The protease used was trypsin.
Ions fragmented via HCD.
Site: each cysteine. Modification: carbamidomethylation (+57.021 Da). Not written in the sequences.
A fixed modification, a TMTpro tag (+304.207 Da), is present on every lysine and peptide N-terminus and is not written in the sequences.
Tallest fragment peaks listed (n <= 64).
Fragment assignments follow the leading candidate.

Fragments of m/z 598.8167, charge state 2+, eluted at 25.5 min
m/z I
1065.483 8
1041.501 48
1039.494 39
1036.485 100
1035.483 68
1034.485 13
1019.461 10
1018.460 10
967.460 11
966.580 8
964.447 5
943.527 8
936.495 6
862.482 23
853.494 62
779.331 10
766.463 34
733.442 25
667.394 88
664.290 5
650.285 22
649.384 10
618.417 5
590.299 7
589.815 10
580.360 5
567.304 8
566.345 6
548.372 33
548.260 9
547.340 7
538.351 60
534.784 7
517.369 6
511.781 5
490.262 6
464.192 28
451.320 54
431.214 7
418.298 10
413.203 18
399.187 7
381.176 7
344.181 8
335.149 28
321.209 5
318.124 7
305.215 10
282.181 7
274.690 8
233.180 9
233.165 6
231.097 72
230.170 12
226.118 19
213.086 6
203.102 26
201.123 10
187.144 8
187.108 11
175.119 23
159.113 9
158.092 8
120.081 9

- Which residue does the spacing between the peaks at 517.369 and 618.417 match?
  Taking the difference yields 101.048, in agreement with threonine (T), residue mass 101.048.

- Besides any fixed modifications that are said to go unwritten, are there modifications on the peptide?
  No.

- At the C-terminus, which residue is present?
  R, arginine.

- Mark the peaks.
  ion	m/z
y1	175.119
y2	335.149
y3	464.192
y6	779.331
b1	418.298
b2	517.369
b3	618.417
b4	733.442
b5	862.482
y1-17	158.092
y2-17	318.124
precursor-18(2+)	589.815
precursor-17(2+)	590.299
tag ion	305.215

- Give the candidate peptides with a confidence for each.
  LVTDECR [confident, 98%]

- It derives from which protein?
  Cytosolic 5'-nucleotidase 3A (Nt5c3a, Q9D020), residues 110 to 116; the same sequence is also encoded elsewhere (other genes: 1).

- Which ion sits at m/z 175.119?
  m/z 175.119 represents y1, namely the last residue (R), charge 1+.

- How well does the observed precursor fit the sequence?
  The theoretical m/z is 598.8169, which gives an error of -0.3 ppm.